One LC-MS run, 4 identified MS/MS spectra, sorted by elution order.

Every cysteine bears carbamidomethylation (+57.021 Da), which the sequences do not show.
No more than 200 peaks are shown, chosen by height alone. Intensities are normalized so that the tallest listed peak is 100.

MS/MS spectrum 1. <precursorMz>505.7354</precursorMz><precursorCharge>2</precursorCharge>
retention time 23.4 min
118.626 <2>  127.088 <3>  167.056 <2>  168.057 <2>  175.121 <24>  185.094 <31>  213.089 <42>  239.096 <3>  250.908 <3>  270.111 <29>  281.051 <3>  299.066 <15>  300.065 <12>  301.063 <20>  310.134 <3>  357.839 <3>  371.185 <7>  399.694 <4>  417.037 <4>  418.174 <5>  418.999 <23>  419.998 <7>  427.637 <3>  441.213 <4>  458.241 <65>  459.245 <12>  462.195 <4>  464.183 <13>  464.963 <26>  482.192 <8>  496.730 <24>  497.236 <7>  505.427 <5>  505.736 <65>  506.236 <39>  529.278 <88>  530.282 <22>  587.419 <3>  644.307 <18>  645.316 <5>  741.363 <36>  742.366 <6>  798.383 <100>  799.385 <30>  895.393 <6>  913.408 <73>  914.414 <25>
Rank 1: PDGPDAPADR, high, 99%
Ion assignments: y1 175.121 | a2 185.094 | b2 213.089 | b3 270.111 | y7²⁺ 371.185 | y8²⁺ 399.694 | y4-NH3 441.213 | y4 458.241 | y4 M+1 459.245 | b5-H2O 464.183 | b5 482.192 | prec-H2O²⁺ 496.730 | prec-H2O²⁺ M+1 497.236 | prec²⁺ 505.736 | prec²⁺ M+1 506.236 | y5 529.278 | y5 M+1 530.282 | y6 644.307 | y6 M+1 645.316 | y7 741.363 | y7 M+1 742.366 | y8 798.383 | y8 M+1 799.385 | y9-H2O 895.393 | y9 913.408 | y9 M+1 914.414

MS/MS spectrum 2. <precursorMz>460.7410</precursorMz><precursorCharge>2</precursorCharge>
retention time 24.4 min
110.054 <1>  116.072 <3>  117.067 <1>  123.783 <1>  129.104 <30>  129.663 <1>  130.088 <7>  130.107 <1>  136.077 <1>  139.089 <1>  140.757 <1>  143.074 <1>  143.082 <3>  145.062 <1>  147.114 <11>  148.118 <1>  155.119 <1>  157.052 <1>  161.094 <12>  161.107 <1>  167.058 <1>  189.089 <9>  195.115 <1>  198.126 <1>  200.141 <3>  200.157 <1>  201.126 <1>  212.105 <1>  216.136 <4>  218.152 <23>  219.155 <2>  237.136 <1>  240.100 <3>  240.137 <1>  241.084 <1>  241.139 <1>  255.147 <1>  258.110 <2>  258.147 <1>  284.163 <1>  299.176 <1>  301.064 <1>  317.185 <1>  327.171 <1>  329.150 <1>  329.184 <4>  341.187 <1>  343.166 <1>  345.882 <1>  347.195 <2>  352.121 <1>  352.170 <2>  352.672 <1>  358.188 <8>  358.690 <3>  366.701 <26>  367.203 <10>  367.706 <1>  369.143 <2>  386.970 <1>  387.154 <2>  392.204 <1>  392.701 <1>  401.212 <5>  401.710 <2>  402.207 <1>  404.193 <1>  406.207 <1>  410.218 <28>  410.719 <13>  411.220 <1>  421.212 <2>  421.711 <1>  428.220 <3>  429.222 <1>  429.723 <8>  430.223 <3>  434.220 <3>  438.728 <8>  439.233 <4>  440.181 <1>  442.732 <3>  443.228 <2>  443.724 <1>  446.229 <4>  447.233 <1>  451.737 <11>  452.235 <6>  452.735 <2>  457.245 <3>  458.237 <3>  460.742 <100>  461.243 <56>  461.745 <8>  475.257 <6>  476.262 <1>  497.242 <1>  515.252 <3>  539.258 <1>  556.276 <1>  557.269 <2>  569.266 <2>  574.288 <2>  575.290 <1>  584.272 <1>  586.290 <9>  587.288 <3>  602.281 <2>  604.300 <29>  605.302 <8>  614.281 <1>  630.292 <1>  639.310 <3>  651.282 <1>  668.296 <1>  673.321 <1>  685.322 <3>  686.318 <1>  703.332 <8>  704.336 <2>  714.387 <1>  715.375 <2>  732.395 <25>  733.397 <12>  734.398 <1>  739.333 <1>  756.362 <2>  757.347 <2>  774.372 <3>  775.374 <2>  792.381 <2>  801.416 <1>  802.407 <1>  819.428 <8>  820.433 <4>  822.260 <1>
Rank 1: TSKEQEAK, high, 99%
Ion assignments: y1-H2O 129.104 | y1-NH3 130.088 | y1-H2O M+1 130.107 | y1 147.114 | y1 M+1 148.118 | a2 161.094 | b2 189.089 | SK-H2O internal 198.126 | y2-H2O 200.141 | y2-NH3 201.126 | SK internal 216.136 | y2 218.152 | y2 M+1 219.155 | EQ-H2O internal 240.100 | KE-H2O internal 240.137 | KE-H2O internal M+1 241.139 | EQ internal 258.110 | KE internal 258.147 | b3-H2O 299.176 | b3 317.185 | QEA internal 329.150 | y3-H2O 329.184 | b6-H2O²⁺ 343.166 | y3 347.195 | b6²⁺ 352.170 | b6²⁺ M+1 352.672 | y6-NH3²⁺ 358.188 | y6-NH3²⁺ M+1 358.690 | y6²⁺ 366.701 | y6²⁺ M+1 367.203 | y6²⁺ M+2 367.706 | EQE-H2O internal 369.143 | EQE internal 387.154 | y7-H2O²⁺ 401.212 | y7-H2O²⁺ M+1 401.710 | y7²⁺ 410.218 | y7²⁺ M+1 410.719 | y7²⁺ M+2 411.220 | b4-H2O 428.220 | b4-H2O M+1 429.222 | b4 446.229 | b4 M+1 447.233 | prec-H2O²⁺ 451.737 | prec-H2O²⁺ M+1 452.235 | prec-H2O²⁺ M+2 452.735 | y4-H2O 457.245 | prec²⁺ 460.742 | prec²⁺ M+1 461.243 | prec²⁺ M+2 461.745 | y4 475.257 | y4 M+1 476.262 | KEQE internal 515.252 | b5-H2O 556.276 | b5 574.288 | b5 M+1 575.290 | y5-H2O 586.290 | y5-H2O M+1 587.288 | y5 604.300 | y5 M+1 605.302 | b6-H2O 685.322 | b6 703.332 | b6 M+1 704.336 | y6-H2O 714.387 | y6-NH3 715.375 | y6 732.395 | y6 M+1 733.397 | y6 M+2 734.398 | b7-H2O 756.362 | b7-NH3 757.347 | b7 774.372 | b7 M+1 775.374 | y7-H2O 801.416 | y7-NH3 802.407 | y7 819.428 | y7 M+1 820.433

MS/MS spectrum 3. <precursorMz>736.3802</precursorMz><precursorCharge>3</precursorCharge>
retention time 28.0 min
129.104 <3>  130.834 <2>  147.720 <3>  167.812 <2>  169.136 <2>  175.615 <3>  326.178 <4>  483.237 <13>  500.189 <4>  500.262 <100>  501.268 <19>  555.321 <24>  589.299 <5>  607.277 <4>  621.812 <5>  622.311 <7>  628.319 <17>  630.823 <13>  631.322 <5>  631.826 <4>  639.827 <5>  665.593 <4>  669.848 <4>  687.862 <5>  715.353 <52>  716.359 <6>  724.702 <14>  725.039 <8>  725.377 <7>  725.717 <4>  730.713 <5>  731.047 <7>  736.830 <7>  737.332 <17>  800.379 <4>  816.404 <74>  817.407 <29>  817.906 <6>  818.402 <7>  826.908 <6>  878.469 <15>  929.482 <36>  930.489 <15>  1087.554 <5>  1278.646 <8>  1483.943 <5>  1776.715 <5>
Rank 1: KPVETPPEQNGTLTSQPNNR, fairly high, 90%
Ion assignments: y4-NH3 483.237 | y4 500.262 | y4 M+1 501.268 | b5 555.321 | b11²⁺ 589.299 | y5 628.319 | b12-H2O²⁺ 630.823 | b12-H2O²⁺ M+1 631.322 | b12-H2O²⁺ M+2 631.826 | b12²⁺ 639.827 | b13-NH3²⁺ 687.862 | y6 715.353 | y6 M+1 716.359 | prec-NH3³⁺ 730.713 | prec-NH3³⁺ M+1 731.047 | y7 816.404 | y7 M+1 817.407 | y15²⁺ 826.908 | b8 878.469 | y8 929.482 | y8 M+1 930.489 | y10 1087.554 | b12 1278.646

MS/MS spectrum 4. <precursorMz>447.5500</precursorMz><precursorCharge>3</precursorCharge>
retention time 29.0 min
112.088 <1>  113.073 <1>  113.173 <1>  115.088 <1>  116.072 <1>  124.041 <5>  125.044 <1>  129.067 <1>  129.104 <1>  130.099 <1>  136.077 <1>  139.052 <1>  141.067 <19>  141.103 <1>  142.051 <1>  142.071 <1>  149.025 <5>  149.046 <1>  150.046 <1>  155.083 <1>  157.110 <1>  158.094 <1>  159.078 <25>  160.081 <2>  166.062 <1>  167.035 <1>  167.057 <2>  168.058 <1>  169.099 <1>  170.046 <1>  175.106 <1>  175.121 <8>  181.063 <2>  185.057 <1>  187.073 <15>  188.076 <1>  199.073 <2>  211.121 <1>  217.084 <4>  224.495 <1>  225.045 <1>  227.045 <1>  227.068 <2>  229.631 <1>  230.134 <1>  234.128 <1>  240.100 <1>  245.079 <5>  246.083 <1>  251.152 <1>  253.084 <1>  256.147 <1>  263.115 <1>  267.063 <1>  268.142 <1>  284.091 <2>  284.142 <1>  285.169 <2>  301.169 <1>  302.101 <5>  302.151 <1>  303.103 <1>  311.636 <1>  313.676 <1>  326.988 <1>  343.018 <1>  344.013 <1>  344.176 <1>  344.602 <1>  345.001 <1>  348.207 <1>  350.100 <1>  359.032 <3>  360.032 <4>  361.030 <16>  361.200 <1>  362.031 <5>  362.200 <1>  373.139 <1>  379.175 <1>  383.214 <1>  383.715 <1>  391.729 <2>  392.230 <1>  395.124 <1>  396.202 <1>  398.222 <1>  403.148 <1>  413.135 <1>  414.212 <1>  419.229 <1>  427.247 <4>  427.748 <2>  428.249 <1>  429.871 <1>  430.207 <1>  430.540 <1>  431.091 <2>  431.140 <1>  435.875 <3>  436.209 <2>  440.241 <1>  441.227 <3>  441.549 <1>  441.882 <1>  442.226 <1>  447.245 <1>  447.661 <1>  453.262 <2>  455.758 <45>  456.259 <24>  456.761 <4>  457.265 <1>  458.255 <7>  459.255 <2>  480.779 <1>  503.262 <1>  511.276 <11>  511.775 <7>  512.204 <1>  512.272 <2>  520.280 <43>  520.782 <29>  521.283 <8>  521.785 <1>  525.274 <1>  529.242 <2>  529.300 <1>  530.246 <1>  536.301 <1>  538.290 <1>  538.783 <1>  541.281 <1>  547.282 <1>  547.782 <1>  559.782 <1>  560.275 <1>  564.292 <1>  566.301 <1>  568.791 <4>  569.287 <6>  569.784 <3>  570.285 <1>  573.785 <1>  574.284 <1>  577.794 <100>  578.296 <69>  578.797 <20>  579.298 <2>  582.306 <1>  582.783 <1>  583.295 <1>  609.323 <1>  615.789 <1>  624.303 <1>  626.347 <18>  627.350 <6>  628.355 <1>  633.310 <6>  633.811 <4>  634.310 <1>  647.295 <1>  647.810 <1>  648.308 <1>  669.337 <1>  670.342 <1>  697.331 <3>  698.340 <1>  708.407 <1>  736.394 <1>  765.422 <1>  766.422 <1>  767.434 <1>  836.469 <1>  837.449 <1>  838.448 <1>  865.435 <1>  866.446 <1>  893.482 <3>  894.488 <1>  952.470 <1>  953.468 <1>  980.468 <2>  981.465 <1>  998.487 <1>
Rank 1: GEDEGARPAPWR, fairly high, 90%
Ion assignments: imm R-NH3 112.088 | GA internal 129.067 | PA-CO internal 141.103 | y1-H2O 157.110 | y1-NH3 158.094 | a2 159.078 | a2 M+1 160.081 | PA internal 169.099 | y1 175.121 | b2 187.073 | b2 M+1 188.076 | ED-CO internal 217.084 | ED-H2O internal 227.068 | y3²⁺ 229.631 | y3²⁺ M+1 230.134 | ED internal 245.079 | ED internal M+1 246.083 | PW-CO internal 256.147 | b3-H2O 284.091 | PW internal 284.142 | GAR internal 285.169 | b3 302.101 | b3 M+1 303.103 | y5²⁺ 313.676 | y2-NH3 344.176 | y2 361.200 | y2 M+1 362.200 | DEGA internal 373.139 | y6-NH3²⁺ 383.214 | y6-NH3²⁺ M+1 383.715 | y6²⁺ 391.729 | y6²⁺ M+1 392.230 | a4 403.148 | b4-H2O 413.135 | EGAR internal 414.212 | y7²⁺ 427.247 | y7²⁺ M+1 427.748 | y7²⁺ M+2 428.249 | b4 431.140 | y3-NH3 441.227 | prec-H2O³⁺ 441.549 | prec-H2O³⁺ M+1 441.882 | y3-NH3 M+1 442.226 | y8²⁺ 455.758 | y8²⁺ M+1 456.259 | y8²⁺ M+2 456.761 | y8²⁺ M+3 457.265 | y3 458.255 | y3 M+1 459.255 | y9-H2O²⁺ 511.276 | y9-H2O²⁺ M+1 511.775 | y9-H2O²⁺ M+2 512.272 | y9²⁺ 520.280 | y9²⁺ M+1 520.782 | y9²⁺ M+2 521.283 | y9²⁺ M+3 521.785 | y10-H2O²⁺ 568.791 | y10-NH3²⁺ 569.287 | y10-NH3²⁺ M+1 569.784 | y10-NH3²⁺ M+2 570.285 | y10²⁺ 577.794 | y10²⁺ M+1 578.296 | y10²⁺ M+2 578.797 | y10²⁺ M+3 579.298 | y5-NH3 609.323 | y5 626.347 | y5 M+1 627.350 | y5 M+2 628.355 | y11-H2O²⁺ 633.310 | y11-H2O²⁺ M+1 633.811 | y11-H2O²⁺ M+2 634.310 | y6-NH3 765.422 | y6-NH3 M+1 766.422 | y8-NH3 893.482 | y8-NH3 M+1 894.488

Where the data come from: Species of origin: Homo sapiens. The fragments were produced by HCD.